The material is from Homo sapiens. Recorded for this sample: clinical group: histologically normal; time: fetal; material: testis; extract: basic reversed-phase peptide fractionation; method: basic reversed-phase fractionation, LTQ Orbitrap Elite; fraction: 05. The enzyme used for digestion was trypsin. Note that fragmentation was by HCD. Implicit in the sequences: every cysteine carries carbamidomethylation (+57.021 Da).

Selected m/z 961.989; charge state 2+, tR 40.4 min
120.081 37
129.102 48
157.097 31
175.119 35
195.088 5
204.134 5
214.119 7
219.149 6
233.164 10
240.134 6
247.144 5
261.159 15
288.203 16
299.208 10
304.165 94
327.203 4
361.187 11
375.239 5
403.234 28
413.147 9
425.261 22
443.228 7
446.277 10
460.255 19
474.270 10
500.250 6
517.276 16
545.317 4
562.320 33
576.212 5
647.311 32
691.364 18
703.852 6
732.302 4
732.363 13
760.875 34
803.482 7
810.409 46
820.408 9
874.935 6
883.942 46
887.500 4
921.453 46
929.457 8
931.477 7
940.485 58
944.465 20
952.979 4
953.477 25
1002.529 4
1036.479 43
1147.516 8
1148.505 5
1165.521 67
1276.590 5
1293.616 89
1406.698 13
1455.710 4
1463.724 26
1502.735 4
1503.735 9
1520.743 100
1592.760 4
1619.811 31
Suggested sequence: [Carbamyl]-IFVGGIKEDTEEHHLR - 0.50 / [Carbamyl]-LFVGGIKEDTEEHHLR - 0.50
Neutral mass: 1921.963 Da
Fragment annotation for the first candidate:
- imm(F), 120.081
- a1, 129.102
- b1, 157.097
- y1, 175.119
- int. VGG, 214.119
- int. FV-28, 219.149
- int. FV, 247.144
- y2, 288.203
- int. GIK, 299.208
- b2, 304.165
- int. VGGI, 327.203
- int. FVGG, 361.187
- a3, 375.239
- b3, 403.234
- y3, 425.261
- b4, 460.255
- b5, 517.276
- y4, 562.320
- y10^2, 647.311
- y5, 691.364
- y11^2, 703.852
- y12^2, 732.363
- y13^2, 760.875
- y14^2, 810.409
- y6, 820.408
- b15^2, 874.935
- y15^2, 883.942
- b8, 887.500
- y7, 921.453
- precursor-18^2, 952.979
- precursor-17^2, 953.477
- b9, 1002.529
- y8, 1036.479
- y9-18, 1147.516
- y9-17, 1148.505
- y9, 1165.521
- y10-17, 1276.590
- y10, 1293.616
- y11, 1406.698
- y12, 1463.724
- y13-18, 1502.735
- y13, 1520.743
- y14, 1619.811